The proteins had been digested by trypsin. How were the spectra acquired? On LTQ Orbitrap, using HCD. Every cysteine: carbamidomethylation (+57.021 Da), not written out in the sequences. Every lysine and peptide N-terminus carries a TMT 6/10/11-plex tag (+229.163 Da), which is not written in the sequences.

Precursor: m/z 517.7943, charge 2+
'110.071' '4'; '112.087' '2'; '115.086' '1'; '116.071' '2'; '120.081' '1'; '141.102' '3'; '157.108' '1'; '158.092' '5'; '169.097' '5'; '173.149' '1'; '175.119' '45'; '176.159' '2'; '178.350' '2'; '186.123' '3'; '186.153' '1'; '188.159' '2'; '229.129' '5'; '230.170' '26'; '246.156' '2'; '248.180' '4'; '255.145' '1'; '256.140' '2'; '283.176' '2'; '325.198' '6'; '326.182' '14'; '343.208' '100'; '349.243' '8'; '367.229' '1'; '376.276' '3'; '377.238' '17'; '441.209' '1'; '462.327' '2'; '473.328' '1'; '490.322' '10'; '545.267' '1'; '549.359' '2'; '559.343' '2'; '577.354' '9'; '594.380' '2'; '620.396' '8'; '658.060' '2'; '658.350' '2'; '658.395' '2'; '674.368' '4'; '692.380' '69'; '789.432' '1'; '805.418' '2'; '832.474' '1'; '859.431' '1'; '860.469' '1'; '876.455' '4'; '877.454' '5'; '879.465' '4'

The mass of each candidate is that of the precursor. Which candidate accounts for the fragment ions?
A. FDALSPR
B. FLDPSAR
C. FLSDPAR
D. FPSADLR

Answer C: FLSDPAR.

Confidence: 0.99
Assignments: {"112.087": "Imm-R-NH3", "120.081": "Imm-F", "141.102": "internal PA-CO", "157.108": "y1-H2O", "158.092": "y1-NH3", "169.097": "internal PA", "175.119": "y1", "229.129": "y2-NH3", "230.170": "intact tag", "246.156": "y2", "325.198": "y3-H2O", "326.182": "y3-NH3", "343.208": "y3", "349.243": "a1", "377.238": "b1", "441.209": "y4-NH3", "462.327": "a2", "490.322": "b2", "545.267": "y5", "549.359": "a3", "559.343": "b3-H2O", "577.354": "b3", "658.350": "y6", "674.368": "b4-H2O", "692.380": "b4", "789.432": "b5", "832.474": "a6", "860.469": "b6"}